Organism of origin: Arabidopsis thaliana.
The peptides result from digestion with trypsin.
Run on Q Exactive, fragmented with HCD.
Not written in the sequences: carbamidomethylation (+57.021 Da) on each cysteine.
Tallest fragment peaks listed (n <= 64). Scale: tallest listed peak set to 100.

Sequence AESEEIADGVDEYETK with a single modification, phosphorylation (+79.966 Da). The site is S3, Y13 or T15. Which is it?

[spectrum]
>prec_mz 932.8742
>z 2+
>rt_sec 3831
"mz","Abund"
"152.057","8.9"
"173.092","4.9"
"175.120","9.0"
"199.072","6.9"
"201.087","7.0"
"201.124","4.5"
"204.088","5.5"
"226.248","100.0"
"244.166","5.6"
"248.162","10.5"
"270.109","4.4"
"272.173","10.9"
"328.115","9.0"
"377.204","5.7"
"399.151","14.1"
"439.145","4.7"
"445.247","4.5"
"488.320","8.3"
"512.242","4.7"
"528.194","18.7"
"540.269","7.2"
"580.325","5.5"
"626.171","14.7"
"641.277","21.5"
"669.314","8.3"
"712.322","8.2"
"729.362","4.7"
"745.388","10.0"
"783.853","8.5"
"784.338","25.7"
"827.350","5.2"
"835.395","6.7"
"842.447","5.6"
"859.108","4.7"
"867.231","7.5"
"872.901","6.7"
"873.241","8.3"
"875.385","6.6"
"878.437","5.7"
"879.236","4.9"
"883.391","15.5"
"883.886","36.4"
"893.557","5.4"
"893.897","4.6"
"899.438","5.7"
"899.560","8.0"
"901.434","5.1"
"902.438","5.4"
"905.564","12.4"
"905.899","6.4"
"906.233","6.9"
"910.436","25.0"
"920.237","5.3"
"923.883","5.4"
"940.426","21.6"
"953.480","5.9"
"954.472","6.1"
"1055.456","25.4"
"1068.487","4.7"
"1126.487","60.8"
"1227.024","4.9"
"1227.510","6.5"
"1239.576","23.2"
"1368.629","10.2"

The modification is located at S3, i.e. AES[+79.9663]EEIADGVDEYETK. Fits S3, not Y13: y(6) at 784.338, y(9) at 1055.456 and y(10) at 1126.487. The modification must be on S3, not on T15, to fit y(6) at 784.338, y(9) at 1055.456 and y(10) at 1126.487.

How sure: firm, 99%
Labelled peaks:
a(2): 173.092
b(2): 201.087
y(2): 248.162
b(3)-H3PO4: 270.109
y(3): 377.204
b(4)-H3PO4: 399.151
b(5)-H3PO4: 528.194
y(4): 540.269
b(5): 626.171
b(6)-H3PO4: 641.277
y(5): 669.314
b(7)-H3PO4: 712.322
y(14)-H3PO4(2+): 783.853
y(6): 784.338
b(8)-H3PO4: 827.350
precursor-H3PO4(2+): 883.886
y(8): 940.426
y(9): 1055.456
y(10): 1126.487
b(12)-H3PO4: 1227.510
y(11): 1239.576
y(12): 1368.629